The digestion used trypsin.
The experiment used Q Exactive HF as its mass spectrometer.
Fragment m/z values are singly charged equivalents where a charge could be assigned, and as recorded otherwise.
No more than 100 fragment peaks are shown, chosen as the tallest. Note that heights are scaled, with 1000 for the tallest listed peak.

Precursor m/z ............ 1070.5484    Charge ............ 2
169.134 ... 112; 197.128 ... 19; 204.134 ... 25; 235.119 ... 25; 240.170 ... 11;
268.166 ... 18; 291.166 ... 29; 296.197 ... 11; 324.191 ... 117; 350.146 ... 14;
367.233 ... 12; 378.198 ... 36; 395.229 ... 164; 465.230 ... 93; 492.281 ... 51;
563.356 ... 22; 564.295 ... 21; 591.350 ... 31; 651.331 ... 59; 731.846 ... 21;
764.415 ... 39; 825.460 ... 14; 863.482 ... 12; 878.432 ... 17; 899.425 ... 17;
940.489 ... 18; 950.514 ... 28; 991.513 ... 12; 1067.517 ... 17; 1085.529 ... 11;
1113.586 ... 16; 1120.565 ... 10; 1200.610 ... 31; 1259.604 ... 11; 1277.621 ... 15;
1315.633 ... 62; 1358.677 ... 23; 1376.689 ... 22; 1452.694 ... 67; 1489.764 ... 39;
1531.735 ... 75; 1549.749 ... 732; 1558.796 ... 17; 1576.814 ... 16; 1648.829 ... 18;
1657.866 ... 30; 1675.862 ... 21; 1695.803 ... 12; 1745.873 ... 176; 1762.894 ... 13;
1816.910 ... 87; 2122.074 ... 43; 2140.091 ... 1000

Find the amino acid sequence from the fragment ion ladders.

Converting the precursor at m/z 1070.5484 (2+) to neutral mass gives 2139.082 Da.

y ions in order from the C-terminus, measured from water plus a proton (19.018):
y2 204.134: +185.116 = a gap that fits G + K (order open)
y3 291.166: +87.032 = S
y4 378.198: +87.032 = S
y5 465.230: +87.032 = S
y6 564.295: +99.065 = V
y7 651.331: +87.036 = S
y8 764.415: +113.084 = L/I
y9 863.482: +99.067 = V
y10 950.514: +87.032 = S
y11 1113.586: +163.072 = Y
y12 1200.610: +87.024 = S
y13 1315.633: +115.023 = D
y14 1452.694: +137.061 = H
y15 1549.749: +97.055 = P
y16 1648.829: +99.080 = V
y17 1745.873: +97.044 = P
y18 1816.910: +71.037 = A
MH+ exceeds the last y ion by 323.18, corresponding to an unassigned stretch

b ions, from the N-terminus, starting at a proton (1.007):
b ion 324.191: +323.184 = an unassigned stretch
b ion 395.229: +71.038 = A
b ion 492.281: +97.052 = P
b ion 591.350: +99.069 = V
b ion 825.460: +234.110 = a gap that fits A + Y, or F + S, or H + P (order open)
b ion 940.489: +115.029 = D
b ion 1277.621: +337.132 = an unassigned stretch
b ion 1376.689: +99.068 = V
b ion 1489.764: +113.075 = L/I
b ion 1576.814: +87.050 = S

Sequence with mass gaps: [323.184 Da]APVPHDSYSVLSVSSS[185.116 Da]. I and L are not distinguished.

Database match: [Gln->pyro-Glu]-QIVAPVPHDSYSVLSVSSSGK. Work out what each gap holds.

323.184 = [Gln->pyro-Glu]-QIV (calculated 323.185)
185.116 = GK (calculated 185.116)
The peptide's calculated mass is 2139.085 Da.

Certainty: 99%
Peak labels:
204.134 → y2 +GK
291.166 → y3 +S
378.198 → y4 +S
465.230 → y5 +S
564.295 → y6 +V
651.331 → y7 +S
764.415 → y8 +L
863.482 → y9 +V
950.514 → y10 +S
1113.586 → y11 +Y
1200.610 → y12 +S
1315.633 → y13 +D
1452.694 → y14 +H
1549.749 → y15 +P
1648.829 → y16 +V
1745.873 → y17 +P
1816.910 → y18 +A
324.191 → b3 +[Gln->pyro-Glu]-QIV
395.229 → b4 +A
492.281 → b5 +P
591.350 → b6 +V
825.460 → b8 +PH
940.489 → b9 +D
1277.621 → b12 +SYS
1376.689 → b13 +V
1489.764 → b14 +L
1576.814 → b15 +S
1675.862 → b16 +V
1762.894 → b17 +S
1531.735 → y15-H2O
1259.604 → b12-H2O
1358.677 → b13-H2O
1558.796 → b15-H2O
1657.866 → b16-H2O
197.128 → a2
296.197 → a3
367.233 → a4
563.356 → a6
2140.091 → prec
235.119 → PH internal
268.166 → VAP internal
350.146 → PHD internal